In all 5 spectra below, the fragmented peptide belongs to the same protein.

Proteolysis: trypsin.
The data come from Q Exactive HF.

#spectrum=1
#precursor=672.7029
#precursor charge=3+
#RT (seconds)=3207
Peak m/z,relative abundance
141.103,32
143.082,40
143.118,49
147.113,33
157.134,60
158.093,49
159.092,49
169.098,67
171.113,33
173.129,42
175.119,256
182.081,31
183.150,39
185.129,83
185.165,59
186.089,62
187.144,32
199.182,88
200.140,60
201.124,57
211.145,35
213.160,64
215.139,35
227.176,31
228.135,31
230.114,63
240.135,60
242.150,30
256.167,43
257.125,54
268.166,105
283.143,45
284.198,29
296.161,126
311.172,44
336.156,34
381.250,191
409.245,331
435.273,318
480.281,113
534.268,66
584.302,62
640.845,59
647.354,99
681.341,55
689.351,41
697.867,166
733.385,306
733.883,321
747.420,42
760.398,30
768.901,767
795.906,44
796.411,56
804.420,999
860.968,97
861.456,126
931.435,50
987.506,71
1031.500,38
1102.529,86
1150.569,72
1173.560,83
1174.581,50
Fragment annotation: y14++ 804.420; y13++ 768.901; b4 409.245; y12++ 13C 733.883; y3 435.273; y12++ 733.385; y1 175.119; a4 381.250; y11++ 697.867; b3 296.161; b5 480.281; a3 268.166; y5 647.354; y15++ 860.968; LL-CO internal 199.182; AL internal 185.129; y9-NH3 1150.569; y8-NH3 987.506; y9++ 584.302; AN internal 186.089; AL-CO internal 157.134; NL-CO internal 200.140; y10++ 640.845; y14-NH3++ 13C 796.411; AAN internal 257.125; y1-NH3 158.093; y14-NH3++ 795.906; LAA internal 256.167; y11-NH3++ 689.351; AA internal 143.082; LL internal 227.176; NL internal 228.135
Top hit: (pyro)-QALLAAANLYSNRPDLFR, 99%

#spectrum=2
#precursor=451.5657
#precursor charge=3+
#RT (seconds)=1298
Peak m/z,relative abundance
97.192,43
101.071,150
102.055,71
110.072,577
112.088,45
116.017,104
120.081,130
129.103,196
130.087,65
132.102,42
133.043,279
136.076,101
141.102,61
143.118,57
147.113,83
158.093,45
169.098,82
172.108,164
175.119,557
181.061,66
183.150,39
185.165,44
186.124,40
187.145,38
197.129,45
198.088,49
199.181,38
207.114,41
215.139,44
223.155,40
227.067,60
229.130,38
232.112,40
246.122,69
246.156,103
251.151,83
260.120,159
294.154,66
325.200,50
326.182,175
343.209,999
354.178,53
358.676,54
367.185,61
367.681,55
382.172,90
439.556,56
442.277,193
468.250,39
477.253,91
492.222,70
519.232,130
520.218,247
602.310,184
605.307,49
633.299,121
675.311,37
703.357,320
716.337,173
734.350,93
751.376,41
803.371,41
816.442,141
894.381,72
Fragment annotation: y3 343.209; H immonium 110.072; y1 175.119; y6 703.357; C(cam) immonium 133.043; b5-NH3 520.218; y4 442.277; y5 602.310; y3-NH3 326.182; y3++ 172.108; b5-H2O++ 260.120; a1 101.071; y7 816.442; b5-H2O 519.232; b6-NH3 633.299; y2 246.156; b7-NH3 734.350; y8++ 477.253; b4-H2O 382.172; HL internal 251.151; PA internal 169.098; b8-NH3 894.381; GVH internal 294.154; b7-H2O++ 367.185; PA-CO internal 141.102; b2-NH3 227.067; b7-NH3++ 367.681; y3-H2O 325.200; R-NH3 immonium 112.088; VP internal 197.129; y1-NH3 158.093; LT internal 215.139; b7 751.376; HL-CO internal 223.155; y8-H2O++ 468.250; LT-CO internal 187.145; y2-NH3 229.130
Top hit: QDGVHLTC(cam)VPAR, 99%

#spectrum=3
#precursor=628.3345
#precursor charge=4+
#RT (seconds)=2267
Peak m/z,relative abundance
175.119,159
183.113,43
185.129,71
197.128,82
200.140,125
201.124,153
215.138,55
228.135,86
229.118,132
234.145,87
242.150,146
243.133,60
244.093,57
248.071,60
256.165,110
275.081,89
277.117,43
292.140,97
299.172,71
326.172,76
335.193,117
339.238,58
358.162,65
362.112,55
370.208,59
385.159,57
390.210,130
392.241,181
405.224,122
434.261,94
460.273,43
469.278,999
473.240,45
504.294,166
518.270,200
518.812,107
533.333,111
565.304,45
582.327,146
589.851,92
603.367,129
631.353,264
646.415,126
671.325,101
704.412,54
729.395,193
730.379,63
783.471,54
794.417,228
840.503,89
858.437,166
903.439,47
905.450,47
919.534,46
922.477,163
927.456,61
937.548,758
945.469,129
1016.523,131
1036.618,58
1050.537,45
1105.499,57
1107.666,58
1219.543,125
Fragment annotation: y9++ 469.278; y9 937.548; b6 729.395; y7++ 392.241; b7 858.437; PGHLV internal 504.294; VT internal 201.124; AAV internal 242.150; b5 582.327; LD internal 229.118; b8 945.469; PGHLVV internal 603.367; y6 646.415; b10 1219.543; NL-CO internal 200.140; PGHL internal 405.224; y3 335.193; y5 533.333; LAA internal 256.165; y10++ 518.812; PGH internal 292.140; y4 434.261; y12++ 589.851; C(cam)N internal 275.081; y8 840.503; y2 234.145; NL internal 228.135; VP internal 197.128; PLD internal 326.172; LA internal 185.129; NLA internal 299.172; b8-H2O 927.456; SC(cam) internal 248.071; NLAA internal 370.208; b3 339.238; y10 1036.618; b9 1105.499; DQ internal 244.093; SC(cam)N internal 362.112; y7 783.471; y9-H2O 919.534; b5-NH3 565.304; b8++ 473.240; y9-H2O++ 460.273; VT-H2O internal 183.113; FE internal 277.117
Top hit: KPLDQFESC(cam)NLAAVPGHLVVTSK, 99%

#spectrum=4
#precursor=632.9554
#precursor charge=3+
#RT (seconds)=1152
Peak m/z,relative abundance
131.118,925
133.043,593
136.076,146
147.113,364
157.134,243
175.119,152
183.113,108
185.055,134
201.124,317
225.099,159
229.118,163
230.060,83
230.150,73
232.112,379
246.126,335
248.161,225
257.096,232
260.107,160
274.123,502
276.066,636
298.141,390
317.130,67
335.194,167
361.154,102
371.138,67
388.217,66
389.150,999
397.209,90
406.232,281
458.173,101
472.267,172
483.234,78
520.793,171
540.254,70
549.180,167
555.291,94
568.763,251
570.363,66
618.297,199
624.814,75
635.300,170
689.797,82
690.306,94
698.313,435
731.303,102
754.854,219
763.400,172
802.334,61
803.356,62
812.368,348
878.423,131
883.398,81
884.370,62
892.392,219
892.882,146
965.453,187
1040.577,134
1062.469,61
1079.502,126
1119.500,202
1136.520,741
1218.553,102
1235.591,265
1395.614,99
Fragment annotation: b3 389.150; y11 1136.520; C(cam)D internal 276.066; C(cam) immonium 133.043; b2 274.123; y13++ 698.313; C(cam)V-CO internal 232.112; y1 147.113; y15++ 812.368; a2 246.126; DL-CO internal 201.124; y4 406.232; y12 1235.591; y11++ 568.763; y2 248.161; y14++ 754.854; y16++ 892.392; y11-NH3 1119.500; y12++ 618.297; y9 965.453; y7 763.400; y6 635.300; C(cam)DLC(cam) internal 549.180; y3 335.194; DL internal 229.118; C(cam)V internal 260.107; y8 878.423; y10 1079.502; y12-NH3 1218.553; a3 361.154; y13 1395.614; y13-NH3++ 689.797; y9++ 483.234; y2-H2O 230.150; y10++ 540.254; C(cam)VG internal 317.130; b3-H2O 371.138; y4-H2O 388.217; y15-H2O++ 803.356; y10-NH3 1062.469
Top hit: LC(cam)DLC(cam)VGNSDKNDASTK, 99%

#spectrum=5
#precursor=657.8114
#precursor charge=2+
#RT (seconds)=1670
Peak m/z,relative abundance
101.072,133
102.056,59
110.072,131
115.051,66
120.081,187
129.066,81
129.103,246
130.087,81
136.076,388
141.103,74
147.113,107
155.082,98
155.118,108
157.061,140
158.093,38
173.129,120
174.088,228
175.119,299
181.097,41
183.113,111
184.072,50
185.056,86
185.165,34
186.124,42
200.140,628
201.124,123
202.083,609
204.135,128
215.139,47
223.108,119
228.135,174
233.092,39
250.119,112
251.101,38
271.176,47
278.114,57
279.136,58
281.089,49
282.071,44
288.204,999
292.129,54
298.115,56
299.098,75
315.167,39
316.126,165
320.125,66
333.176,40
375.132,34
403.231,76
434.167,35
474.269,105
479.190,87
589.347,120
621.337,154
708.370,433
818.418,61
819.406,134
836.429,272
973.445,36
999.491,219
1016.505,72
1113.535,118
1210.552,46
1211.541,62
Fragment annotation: y2 288.204; b2 202.083; y6 708.370; Y immonium 136.076; y1 175.119; y7 836.429; a2 174.088; y8 999.491; F immonium 120.081; b3 316.126; y5 621.337; y7-NH3 819.406; Q immonium 101.072; y9 1113.535; NY-CO internal 250.119; y4 474.269; b4 479.190; b2-NH3 185.056; y3 403.231; b3-NH3 299.098; y7-H2O 818.418; NY internal 278.114; b3-H2O 298.115; YQ internal 292.129; b2-H2O 184.072; y2-NH3 271.176; y1-NH3 158.093
Top hit: NSNYQSFADLR, 99%

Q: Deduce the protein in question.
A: Transferrin (Tsf, A0A2Z6FI57, Locusta migratoria).

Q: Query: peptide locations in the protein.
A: QDGVHLTCVPAR (49-60), NSNYQSFADLR (471-481), LCDLCVGNSDKNDASTK (548-564), KPLDQFESCNLAAVPGHLVVTSK (629-651), QALLAAANLYSNRPDLFR (663-680).

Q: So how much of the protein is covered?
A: The coverage comes to 81 of 731 residues, or 11%.